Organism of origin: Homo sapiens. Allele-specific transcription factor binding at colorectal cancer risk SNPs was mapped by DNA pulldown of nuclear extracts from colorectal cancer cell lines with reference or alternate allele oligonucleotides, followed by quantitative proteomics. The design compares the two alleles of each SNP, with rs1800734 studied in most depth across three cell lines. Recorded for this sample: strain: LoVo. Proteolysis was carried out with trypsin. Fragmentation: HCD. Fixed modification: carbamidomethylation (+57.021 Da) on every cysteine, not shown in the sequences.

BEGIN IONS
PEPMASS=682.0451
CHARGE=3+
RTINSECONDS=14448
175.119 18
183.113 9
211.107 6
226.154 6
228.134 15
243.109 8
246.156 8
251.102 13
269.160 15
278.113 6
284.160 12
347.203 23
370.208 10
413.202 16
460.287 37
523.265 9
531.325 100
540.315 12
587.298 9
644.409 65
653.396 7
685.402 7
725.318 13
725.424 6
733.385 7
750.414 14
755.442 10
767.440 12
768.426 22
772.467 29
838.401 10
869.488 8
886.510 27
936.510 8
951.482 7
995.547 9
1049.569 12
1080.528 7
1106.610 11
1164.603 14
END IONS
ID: (carb)-LNPKTGLIDYNQLALTAR
Match confidence: 0.95
Mods: carbamylation on the N-terminus; Share of listed intensity explained: 64%; Protein: Serine hydroxymethyltransferase, mitochondrial (SHMT2, P34897); Protein's organism: Homo sapiens; Measured neutral mass: 2043.113 Da; Order not fixed by the main ion series: L1-L7
Explained peaks:
y5 531.325
y6 644.409
y4 460.287
y7 772.467
y8 886.510
y3 347.203
y1 175.119
y10 1164.603
b7-NH3 750.414
b7 767.440
y9 1049.569
y7-NH3 755.442
b9 995.547
y2 246.156
y8-NH3 869.488
internal-NQ 243.109
internal-PK 226.154
internal-YN 278.113